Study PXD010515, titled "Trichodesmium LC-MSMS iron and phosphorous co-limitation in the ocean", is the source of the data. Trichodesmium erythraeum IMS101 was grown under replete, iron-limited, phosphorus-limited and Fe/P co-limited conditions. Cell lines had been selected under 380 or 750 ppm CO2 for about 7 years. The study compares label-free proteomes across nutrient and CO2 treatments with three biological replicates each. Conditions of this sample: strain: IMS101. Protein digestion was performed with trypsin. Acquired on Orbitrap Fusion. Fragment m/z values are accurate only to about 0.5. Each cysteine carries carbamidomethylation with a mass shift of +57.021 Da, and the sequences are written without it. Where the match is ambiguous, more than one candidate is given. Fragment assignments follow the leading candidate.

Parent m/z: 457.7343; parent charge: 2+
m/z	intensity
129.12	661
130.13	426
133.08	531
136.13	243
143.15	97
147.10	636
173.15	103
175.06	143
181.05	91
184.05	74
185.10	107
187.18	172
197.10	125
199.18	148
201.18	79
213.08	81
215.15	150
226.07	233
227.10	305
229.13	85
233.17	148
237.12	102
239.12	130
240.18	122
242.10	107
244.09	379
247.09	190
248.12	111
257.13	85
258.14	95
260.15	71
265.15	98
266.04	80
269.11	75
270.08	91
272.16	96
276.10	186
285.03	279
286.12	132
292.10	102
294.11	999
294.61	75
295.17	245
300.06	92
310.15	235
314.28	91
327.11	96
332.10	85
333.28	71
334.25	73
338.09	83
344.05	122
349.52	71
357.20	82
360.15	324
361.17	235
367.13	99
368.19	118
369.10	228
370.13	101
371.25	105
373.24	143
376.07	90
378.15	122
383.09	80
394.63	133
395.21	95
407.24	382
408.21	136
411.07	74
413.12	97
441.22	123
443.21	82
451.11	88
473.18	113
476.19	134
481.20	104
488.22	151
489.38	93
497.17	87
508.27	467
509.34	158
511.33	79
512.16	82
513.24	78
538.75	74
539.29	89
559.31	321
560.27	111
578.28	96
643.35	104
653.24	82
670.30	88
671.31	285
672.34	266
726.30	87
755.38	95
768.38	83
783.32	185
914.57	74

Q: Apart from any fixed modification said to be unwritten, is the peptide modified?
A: None to report.

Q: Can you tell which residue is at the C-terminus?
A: Lysine, K.

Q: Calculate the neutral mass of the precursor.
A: 913.454 Da [(m/z − 1.00728) × 2].

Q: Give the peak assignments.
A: 147.10 y1 +K | 294.11 y2 +F | 407.24 y3 +I | 508.27 y4 +T | 671.31 y5 +Y | 244.09 b2 +DQ | 768.38 b6 | 129.12 y1-H2O | 226.07 b2-H2O | 227.10 b2-NH3 | 136.13 imm. Y | 408.21 y3 isotope | 509.34 y4 isotope

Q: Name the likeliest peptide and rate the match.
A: DQYTIFK 0.99

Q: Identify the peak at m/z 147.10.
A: m/z 147.10, ion y1, the last residue (K), charge 1+.